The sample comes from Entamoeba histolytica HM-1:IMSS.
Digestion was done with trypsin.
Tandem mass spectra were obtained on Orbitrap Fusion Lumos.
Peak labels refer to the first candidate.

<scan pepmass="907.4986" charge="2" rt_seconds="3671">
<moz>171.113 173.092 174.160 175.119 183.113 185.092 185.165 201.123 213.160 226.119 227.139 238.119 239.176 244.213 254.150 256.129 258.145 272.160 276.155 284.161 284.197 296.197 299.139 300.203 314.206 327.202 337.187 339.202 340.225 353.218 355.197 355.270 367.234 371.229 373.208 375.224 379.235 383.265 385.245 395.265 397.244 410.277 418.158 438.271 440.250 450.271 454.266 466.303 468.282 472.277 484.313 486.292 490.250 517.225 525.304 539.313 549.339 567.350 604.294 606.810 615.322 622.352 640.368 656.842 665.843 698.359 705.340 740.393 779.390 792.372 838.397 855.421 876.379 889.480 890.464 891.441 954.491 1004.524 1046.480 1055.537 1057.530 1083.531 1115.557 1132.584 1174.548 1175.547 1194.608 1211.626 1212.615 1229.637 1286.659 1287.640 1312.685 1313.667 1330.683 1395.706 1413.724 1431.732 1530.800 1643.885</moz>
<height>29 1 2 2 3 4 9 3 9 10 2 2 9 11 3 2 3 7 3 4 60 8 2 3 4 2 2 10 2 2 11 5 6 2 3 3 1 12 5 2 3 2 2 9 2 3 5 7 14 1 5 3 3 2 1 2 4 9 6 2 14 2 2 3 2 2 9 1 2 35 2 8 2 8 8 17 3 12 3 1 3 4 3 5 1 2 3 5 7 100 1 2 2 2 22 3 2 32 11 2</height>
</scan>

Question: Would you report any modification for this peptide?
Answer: No.

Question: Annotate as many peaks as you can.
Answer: 1229.637 y11, 284.197 b3, 792.372 y7, 1431.732 y13, 171.113 b2, 1330.683 y12, 891.441 y8, 615.322 y11 2+, 1004.524 y9, 383.265 b4, 1530.800 y14, 226.119 internal-PQ, 339.202 internal-PQL, 438.271 internal-PQLV, 567.350 b6-H2O, 705.340 y6, 185.165 internal-VI-CO, 213.160 internal-VI, 296.197 internal-IVT-H2O, 466.303 b5-H2O, 1212.615 y11-NH3, 604.294 y5, 355.270 a4, 484.313 b5, 1211.626 y11-H2O, 1132.584 y10, 314.206 internal-IVT, 201.123 internal-VT, 258.145 y2-H2O, 375.224 y3, 276.155 y2, 490.250 y4, 656.842 y12-H2O 2+, 1115.557 y10-NH3, 183.113 internal-VT-H2O, 418.158 internal-STND, 1413.724 y13-H2O, 1313.667 y12-NH3, 665.843 y12 2+, 440.250 internal-TPQL, 606.810 y11-NH3 2+, 1643.885 y15, 1312.685 y12-H2O, 525.304 internal-PQLVS

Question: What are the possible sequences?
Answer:
- AVIVTTPQLVSTNDVEK (prob. 99%)

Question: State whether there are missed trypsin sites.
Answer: No, none.

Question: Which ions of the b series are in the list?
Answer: b2, b3, b4 and b5.